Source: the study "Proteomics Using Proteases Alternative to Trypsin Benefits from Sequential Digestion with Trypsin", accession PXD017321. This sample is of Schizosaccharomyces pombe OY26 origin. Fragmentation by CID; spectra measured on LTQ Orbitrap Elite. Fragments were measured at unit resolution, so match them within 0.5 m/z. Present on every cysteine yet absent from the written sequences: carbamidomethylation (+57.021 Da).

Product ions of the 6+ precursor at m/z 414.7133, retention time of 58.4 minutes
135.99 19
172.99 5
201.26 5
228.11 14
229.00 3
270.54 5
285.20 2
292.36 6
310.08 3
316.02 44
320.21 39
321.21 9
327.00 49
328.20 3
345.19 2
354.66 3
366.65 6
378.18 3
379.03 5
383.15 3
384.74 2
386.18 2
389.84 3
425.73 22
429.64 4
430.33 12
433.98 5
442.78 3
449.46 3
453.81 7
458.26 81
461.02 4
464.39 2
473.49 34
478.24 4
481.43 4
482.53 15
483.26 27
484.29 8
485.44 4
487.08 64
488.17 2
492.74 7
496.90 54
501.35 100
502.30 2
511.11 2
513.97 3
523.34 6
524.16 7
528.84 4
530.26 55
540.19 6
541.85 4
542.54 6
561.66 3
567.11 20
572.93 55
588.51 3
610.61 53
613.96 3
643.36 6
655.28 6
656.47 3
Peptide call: RYYGDLQGLNKDDARKKWGAE
Estimated probability: 0.99
Other candidates: -
Calculated mass: 2482.2353 Da
Share of listed intensity explained: 32%
Source protein: Phosphoglycerate mutase (gpm1, P36623)
Location: 94-114
Measured neutral mass: 2482.236 Da
Order taken from the database: R1-Y2, G8-E21
Peak labels: 135.99 Y immonium | 320.21 b2 | 473.49 y12³⁺ or y8²⁺ | 483.26 b3 | 484.29 b3+i | 530.26 y14³⁺ | 540.19 b4 | 572.93 y15³⁺ | 610.61 y16³⁺ | 655.28 b5 | 656.47 b5+i